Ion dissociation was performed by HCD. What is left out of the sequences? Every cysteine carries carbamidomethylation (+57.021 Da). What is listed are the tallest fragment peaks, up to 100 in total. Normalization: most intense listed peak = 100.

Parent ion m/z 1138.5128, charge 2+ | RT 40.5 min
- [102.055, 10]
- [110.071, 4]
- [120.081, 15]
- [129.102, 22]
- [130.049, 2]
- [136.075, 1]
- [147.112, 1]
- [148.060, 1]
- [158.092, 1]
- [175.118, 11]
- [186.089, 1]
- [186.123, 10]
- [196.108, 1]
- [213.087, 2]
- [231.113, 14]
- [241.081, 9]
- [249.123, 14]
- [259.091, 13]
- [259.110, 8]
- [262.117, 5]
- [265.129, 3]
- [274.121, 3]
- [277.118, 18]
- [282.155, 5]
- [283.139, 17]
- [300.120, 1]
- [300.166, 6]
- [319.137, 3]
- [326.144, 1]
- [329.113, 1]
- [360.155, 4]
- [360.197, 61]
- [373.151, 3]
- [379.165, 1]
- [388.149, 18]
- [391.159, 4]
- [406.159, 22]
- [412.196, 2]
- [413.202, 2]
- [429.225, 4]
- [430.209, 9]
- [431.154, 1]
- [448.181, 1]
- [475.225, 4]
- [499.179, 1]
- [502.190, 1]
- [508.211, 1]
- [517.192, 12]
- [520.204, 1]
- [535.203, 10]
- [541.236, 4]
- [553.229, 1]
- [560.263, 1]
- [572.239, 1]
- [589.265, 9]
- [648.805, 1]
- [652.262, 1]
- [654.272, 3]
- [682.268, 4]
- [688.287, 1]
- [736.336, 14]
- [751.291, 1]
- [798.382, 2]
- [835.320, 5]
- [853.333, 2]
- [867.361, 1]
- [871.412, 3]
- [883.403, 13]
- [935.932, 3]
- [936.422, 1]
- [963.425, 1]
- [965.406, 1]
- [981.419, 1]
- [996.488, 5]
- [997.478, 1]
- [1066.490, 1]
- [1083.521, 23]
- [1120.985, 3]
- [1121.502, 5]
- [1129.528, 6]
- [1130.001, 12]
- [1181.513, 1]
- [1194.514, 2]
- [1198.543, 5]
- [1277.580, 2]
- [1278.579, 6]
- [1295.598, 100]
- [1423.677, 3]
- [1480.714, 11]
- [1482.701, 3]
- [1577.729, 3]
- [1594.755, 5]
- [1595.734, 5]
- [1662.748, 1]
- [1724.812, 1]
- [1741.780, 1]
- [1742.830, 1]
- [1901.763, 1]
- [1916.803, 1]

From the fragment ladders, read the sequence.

Precursor m/z = 1138.5128, charge = 2+, neutral mass = 2275.011 Da.

Here is the y series, read from the C-terminus and starting from water plus a proton (19.018):
y1 175.118: +156.100 = R
y3 360.197: +185.079 = a gap that fits A + N, or G + Q (order open)
y4 475.225: +115.028 = D
y5 589.265: +114.040 = N
y6 736.336: +147.071 = F
y7 883.403: +147.067 = F
y8 996.488: +113.085 = L/I
y9 1083.521: +87.033 = S
y10 1198.543: +115.022 = D
y11 1295.598: +97.055 = P
y12 1423.677: +128.079 = K
y13 1480.714: +57.037 = G
y14 1594.755: +114.041 = N
What remains between the final y ion and the whole peptide (MH+)? 681.26 = residues left unassigned

The b-ion series, read from the N-terminus, with a start of 1.007 (one proton):
b2 277.118: +276.111 = a gap that fits E + F (order open)
b3 406.159: +129.041 = E
b4 535.203: +129.044 = E
b5 682.268: +147.065 = F
b7 853.333: +171.065 = a gap that fits G + N (order open)
b8 981.419: +128.086 = K

The steps fix [276.111]EEFNGKPDSLFFND[185.079]R, where a mass stands for residues that they leave open. L stands for leucine or isoleucine, which have the same mass.

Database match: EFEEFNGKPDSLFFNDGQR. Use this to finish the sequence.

Gap 276.111 -> EF (276.111)
Gap 185.079 -> GQ (185.080)
Total: 2275.018 Da calculated, 2275.011 Da from the precursor.

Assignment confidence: 99%
Annotation: 1295.598 = y11 | 360.197 = y3 | 1083.521 = y9 | 406.159 = b3 | 388.149 = b3-H2O | 277.118 = b2 | 120.081 = imm. F | 249.123 = a2 | 736.336 = y6 | 259.091 = internal-EE | 883.403 = y7 | 1130.001 = precursor-NH3^2+ | 517.192 = b4-H2O | 175.118 = y1 | 1480.714 = y13 | 102.055 = a1 | 186.123 = internal-GK | 535.203 = b4 | 241.081 = internal-EE-H2O | 589.265 = y5 | 259.110 = b2-H2O | 1278.579 = y11-NH3 | 300.166 = internal-NGK | 1594.755 = y14 | 996.488 = y8 | 835.320 = b7-H2O | 1198.543 = y10 | 262.117 = internal-FN | 682.268 = b5 | 475.225 = y4 | 391.159 = internal-EFN | 1423.677 = y12 | 871.412 = y15^2+ | 319.137 = internal-FNG | 654.272 = a5 | 935.932 = y16^2+ | 373.151 = internal-EFN-H2O | 1577.729 = y14-NH3 | 413.202 = internal-PDSL | 213.087 = internal-PD | 1277.580 = y11-H2O | 853.333 = b7 | 572.239 = y5-NH3 | 963.425 = b8-H2O | 186.089 = internal-GQ | 448.181 = internal-EFNG | 300.120 = internal-PDS | 1724.812 = y15-NH3 | 158.092 = y1-NH3 | 1181.513 = y10-NH3 | 553.229 = internal-FEEF | 1066.490 = y9-NH3 | 520.204 = internal-EEFN | 981.419 = b8